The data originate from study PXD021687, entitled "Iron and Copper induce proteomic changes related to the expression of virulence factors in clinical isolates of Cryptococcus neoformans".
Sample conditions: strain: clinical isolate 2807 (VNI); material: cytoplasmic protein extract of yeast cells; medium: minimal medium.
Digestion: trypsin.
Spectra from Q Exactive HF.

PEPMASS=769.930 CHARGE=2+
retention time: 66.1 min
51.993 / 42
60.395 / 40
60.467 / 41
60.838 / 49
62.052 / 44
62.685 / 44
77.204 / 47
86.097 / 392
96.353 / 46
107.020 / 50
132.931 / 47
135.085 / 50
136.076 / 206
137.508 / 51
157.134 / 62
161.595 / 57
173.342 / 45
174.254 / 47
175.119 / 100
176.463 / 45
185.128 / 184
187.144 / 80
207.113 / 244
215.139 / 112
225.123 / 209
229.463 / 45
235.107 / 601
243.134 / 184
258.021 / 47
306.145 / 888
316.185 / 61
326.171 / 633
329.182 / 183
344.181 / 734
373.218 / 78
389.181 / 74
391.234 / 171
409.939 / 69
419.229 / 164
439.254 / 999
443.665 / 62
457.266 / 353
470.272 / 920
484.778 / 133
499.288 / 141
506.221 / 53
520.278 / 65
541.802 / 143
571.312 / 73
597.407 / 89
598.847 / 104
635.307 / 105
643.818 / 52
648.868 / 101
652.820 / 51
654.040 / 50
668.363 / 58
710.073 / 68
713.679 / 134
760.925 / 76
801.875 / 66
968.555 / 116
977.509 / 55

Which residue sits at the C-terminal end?
Arginine [R].

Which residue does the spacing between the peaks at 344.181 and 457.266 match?
Observed difference: 113.085. Matching residue: leucine or isoleucine (L/I). Residue mass: 113.084.

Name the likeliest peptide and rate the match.
1. [Acetyl]-SITINPATTKPPTR 99%

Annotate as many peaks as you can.
* 439.254 = b4-H2O
* 470.272 = y4
* 344.181 = b3
* 326.171 = b3-H2O
* 86.097 = Imm-L/I
* 457.266 = b4
* 225.123 = b2-H2O
* 243.134 = b2
* 329.182 = int. TIN
* 541.802 = y10²⁺
* 499.288 = int. PATTK
* 484.778 = y9²⁺
* 968.555 = y9
* 215.139 = a2
* 648.868 = y12²⁺
* 175.119 = y1
* 373.218 = y3
* 760.925 = parent-H2O²⁺
* 571.312 = b5
* 316.185 = a3
* 668.363 = b6

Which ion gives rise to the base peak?
m/z 439.254 represents b4-H2O, namely the first 4 residues (SITI), charge 1+ after loss of water.

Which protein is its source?
Lactamase (CNAG_03232, J9VQE1), residues 2 to 15.